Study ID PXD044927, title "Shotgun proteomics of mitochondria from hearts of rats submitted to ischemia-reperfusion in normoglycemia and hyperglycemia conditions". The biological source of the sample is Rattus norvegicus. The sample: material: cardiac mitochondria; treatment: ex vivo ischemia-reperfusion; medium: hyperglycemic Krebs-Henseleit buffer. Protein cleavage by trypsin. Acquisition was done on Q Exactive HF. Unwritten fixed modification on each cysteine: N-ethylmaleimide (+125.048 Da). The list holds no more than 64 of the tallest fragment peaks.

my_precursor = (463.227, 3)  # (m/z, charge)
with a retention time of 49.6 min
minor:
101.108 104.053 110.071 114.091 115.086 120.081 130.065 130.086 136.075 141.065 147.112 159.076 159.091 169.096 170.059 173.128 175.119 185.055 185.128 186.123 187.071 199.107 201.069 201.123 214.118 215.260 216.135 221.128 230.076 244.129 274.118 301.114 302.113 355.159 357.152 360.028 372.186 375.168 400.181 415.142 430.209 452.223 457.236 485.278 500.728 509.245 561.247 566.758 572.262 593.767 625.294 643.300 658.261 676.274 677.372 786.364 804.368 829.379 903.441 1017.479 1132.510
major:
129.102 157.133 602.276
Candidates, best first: {"AIADNVKDWCK": "99%"}
Matched intensity: 79%
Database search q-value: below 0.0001
Precursor neutral mass: 1386.659 Da
Order taken from the database: A1-I2
Marked peaks:
101.11,immonium K
129.10,y1-H2O+
130.09,y1-NH3+
147.11,y1+
157.13,a2+
159.08,int AD-CO
159.09,immonium W
185.13,b2+
186.12,int NV-CO
187.07,int AD
214.12,int NV
216.14,int KD-CO
230.08,int DN
244.13,int KD
274.12,int DW-CO
301.11,int ADN
302.11,int DW
375.17,y2+
400.18,int ADNV
415.14,int WC
430.21,int KDW
452.22,y6++
457.24,int DNVK
500.73,y7-NH3++
509.25,y7++
561.25,y3+
566.76,y8++
593.77,y9-NH3++
602.28,y9++
658.26,y4-H2O+
676.27,y4+
786.36,y5-H2O+
804.37,y5+
903.44,y6+
1017.48,y7+
1132.51,y8+